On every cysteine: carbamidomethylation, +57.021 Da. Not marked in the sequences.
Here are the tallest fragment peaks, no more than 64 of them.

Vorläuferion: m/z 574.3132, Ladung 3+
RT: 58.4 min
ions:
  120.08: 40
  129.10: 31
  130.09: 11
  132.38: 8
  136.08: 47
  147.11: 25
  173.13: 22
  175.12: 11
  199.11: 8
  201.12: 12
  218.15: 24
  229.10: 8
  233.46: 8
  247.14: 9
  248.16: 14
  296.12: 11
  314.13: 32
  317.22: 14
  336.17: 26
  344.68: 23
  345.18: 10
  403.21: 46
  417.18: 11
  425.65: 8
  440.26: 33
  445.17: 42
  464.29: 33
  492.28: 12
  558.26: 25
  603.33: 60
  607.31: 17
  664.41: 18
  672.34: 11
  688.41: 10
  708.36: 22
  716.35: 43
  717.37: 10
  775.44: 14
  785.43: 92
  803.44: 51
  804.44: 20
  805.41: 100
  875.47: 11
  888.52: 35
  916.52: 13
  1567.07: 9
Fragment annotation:
y1-H2O 129.10
y1-NH3 130.09
imm. Y 136.08
y1 147.11
int. IS-CO 173.13
int. PT 199.11
int. IS 201.12
y2 248.16
int. PTD-H2O 296.12
int. PTD 314.13
y7++ 403.21
b4 440.26
int. PTDM 445.17
y4 492.28
int. PTDMI 558.26
b5 603.33
y5 607.31
b12-NH3++ 672.34
y6 708.36
a7 775.44
b7-H2O 785.43
b7 803.44
y7 805.41
a8 888.52
b8 916.52
Rank 1: SRPVYISLPTDMITK (confidence 99%)
Modifications: none
Chemical formula: C77H129N19O23S
Calculated monoisotopic mass: 1719.9229 Da
Share of listed intensity explained: 69%
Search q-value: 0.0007
Protein match: Pyruvate decarboxylase (ASPBRDRAFT_116396, A0A1L9UWP5)
Taxon: Aspergillus brasiliensis
Residues the ladder does not order: S1-V4, I6-S7, M12-I13

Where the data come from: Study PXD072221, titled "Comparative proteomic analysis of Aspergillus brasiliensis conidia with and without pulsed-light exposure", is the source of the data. The sample was obtained from Aspergillus brasiliensis CBS 101740. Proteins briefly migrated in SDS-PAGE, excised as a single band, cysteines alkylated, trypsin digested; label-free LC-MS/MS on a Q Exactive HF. Experimental condition: strain: CBS 101740; material: conidia; treatment: pulsed light; dose: 1.24 J/cm2. The protein sample was treated with trypsin for digestion. MS used: Q Exactive HF.